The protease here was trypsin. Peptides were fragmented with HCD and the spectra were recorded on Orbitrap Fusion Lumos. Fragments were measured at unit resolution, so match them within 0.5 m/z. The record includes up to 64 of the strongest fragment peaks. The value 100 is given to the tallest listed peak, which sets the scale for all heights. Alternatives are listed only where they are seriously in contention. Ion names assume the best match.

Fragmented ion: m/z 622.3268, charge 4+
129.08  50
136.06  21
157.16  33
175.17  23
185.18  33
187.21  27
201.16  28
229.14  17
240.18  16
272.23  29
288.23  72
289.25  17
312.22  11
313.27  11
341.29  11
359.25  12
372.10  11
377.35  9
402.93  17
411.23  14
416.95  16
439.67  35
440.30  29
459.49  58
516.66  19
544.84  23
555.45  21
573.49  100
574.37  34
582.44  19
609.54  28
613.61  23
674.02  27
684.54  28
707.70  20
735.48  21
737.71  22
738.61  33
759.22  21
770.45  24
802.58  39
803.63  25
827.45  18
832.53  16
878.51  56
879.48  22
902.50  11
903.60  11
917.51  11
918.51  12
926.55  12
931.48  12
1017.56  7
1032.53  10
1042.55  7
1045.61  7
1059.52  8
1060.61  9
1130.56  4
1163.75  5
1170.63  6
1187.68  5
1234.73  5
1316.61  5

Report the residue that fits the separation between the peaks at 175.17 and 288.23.
The separation is 113.06, consistent with leucine or isoleucine (L/I) at residue mass 113.08.

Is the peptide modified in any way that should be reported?
No modifications to list.

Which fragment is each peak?
175.17 = y1 +R | 288.23 = y2 +L | 402.93 = y7^2 | 918.51 = y8 +N | 544.84 = y10^2 +GL | 609.54 = y11^2 +E | 674.02 = y12^2 +E | 737.71 = y13^2 +Q | 802.58 = y14^2 +E | 902.50 = y16^2 +SI | 555.45 = b5 | 770.45 = b7 +QS | 1042.55 = b19^2 | 157.16 = y1-H2O or b3^2

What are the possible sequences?
LKAIEQSIEQEEGLNRSSADLR
Match probability: 98%

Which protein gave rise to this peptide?
Syntaxin-1B (Stx1b, P61264), residues 92 to 113.